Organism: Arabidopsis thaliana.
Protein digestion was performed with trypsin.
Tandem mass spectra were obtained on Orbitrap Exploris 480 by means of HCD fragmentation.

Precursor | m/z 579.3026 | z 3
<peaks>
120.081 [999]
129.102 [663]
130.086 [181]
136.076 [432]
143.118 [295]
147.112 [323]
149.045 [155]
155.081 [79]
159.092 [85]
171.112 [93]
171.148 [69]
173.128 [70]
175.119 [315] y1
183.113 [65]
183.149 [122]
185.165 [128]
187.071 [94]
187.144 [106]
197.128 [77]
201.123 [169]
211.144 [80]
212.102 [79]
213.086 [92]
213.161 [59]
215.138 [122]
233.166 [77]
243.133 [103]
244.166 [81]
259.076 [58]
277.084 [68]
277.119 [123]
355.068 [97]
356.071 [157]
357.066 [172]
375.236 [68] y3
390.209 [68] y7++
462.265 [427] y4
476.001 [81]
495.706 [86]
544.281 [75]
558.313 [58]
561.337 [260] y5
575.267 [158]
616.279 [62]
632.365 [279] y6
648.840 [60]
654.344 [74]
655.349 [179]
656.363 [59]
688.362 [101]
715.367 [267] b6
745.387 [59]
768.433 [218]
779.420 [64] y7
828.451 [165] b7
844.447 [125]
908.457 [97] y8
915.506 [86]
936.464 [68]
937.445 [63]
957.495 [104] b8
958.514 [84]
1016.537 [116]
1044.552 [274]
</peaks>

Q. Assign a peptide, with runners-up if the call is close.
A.
1) KTQEEVIEM(+15.99)AVSSIR (99%)

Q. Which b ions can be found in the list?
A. b6, b7 and b8.

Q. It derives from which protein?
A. Methylthioalkylmalate synthase 1, chloroplastic (MAM1, Q9FG67), residues 202 to 216; the same sequence is also encoded elsewhere (other genes: 4).

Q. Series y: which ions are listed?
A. y1, y3, y4, y5, y6, y7 and y8.